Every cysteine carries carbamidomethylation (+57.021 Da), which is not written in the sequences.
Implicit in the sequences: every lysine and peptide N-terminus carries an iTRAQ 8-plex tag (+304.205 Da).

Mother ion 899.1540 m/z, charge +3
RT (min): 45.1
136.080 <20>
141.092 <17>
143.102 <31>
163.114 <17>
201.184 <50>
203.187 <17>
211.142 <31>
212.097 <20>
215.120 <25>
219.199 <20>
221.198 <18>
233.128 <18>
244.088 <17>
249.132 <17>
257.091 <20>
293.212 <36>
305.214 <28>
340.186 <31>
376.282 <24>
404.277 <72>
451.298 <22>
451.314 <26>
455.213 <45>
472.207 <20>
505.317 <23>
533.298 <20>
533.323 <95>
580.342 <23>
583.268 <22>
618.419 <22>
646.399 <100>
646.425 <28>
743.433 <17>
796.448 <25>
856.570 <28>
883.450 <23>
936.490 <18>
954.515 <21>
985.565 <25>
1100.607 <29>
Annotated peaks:
ion	m/z
y1	451.314
y4	796.448
y5	883.450
y6	954.515
b1	404.277
b2	533.323
b3	646.399
b6	985.565
b7	1100.607
y6-H2O	936.490
a1	376.282
a2	505.317
a3	618.419
ELP internal	340.186
PLED internal	455.213
PLEDQ internal	583.268
Leading candidate: VELPLEDQVGDLEASSEEK, probability 90%
Mods: only the fixed ones
Calculated mass: 2694.4061 Da
Mass error: +12.6 ppm
Explained intensity: 52%
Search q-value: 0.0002
Protein match: A-kinase anchor protein 12 (Akap12, Q5QD51)
Precursor neutral mass: 2694.440 Da
Residues whose order the peaks leave open: P4-E6, Q8-E13, S16-E18

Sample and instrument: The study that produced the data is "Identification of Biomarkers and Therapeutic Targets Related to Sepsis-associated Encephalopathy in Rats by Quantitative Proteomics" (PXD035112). Species sampled: Rattus norvegicus. Sample details: strain: Sprague-Dawley; material: whole brain tissue; time: 24 h after surgery; mixed groups: cecal ligation and puncture sepsis and sham surgery. Proteolysis was carried out with trypsin. Acquisition instrument: TripleTOF 5600.